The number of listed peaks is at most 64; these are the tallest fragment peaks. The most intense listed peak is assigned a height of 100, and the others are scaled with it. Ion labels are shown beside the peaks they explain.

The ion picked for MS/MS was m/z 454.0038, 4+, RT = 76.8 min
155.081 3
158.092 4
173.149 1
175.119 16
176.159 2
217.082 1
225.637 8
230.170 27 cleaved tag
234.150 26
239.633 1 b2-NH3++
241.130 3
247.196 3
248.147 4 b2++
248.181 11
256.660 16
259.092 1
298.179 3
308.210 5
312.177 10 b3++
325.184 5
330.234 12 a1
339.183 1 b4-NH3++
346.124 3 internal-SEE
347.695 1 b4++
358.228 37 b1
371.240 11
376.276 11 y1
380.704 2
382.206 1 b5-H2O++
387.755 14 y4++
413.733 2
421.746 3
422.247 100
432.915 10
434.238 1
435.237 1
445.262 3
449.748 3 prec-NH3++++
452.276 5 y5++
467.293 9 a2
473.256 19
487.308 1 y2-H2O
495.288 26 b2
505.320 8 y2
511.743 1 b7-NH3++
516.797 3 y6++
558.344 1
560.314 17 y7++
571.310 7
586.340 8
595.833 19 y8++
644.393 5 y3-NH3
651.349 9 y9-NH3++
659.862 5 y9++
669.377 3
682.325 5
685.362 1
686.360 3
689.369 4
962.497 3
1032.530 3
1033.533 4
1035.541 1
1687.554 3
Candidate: [TMT6plex]-QHQASEEIREK[TMT6plex]
Reliability: 0.99
Modifications: a TMT 6/10/11-plex tag on the N-terminus and a TMT 6/10/11-plex tag on K11; Molecular formula: C71[13C]8H131N21[15N]2O25; Protein: Spectrin beta chain, erythrocytic (SPTB, P11277); Protein's organism: Homo sapiens

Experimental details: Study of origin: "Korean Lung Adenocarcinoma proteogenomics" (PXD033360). The sample material stems from Homo sapiens. Sample conditions: material: lung tissue; clinical group: never-smoker lung adenocarcinoma without EGFR or ALK alteration; extract: tryptic peptides, high-pH reversed-phase fraction, global proteome; fraction: 18. For digestion, trypsin was used. Acquisition: HCD on Q Exactive.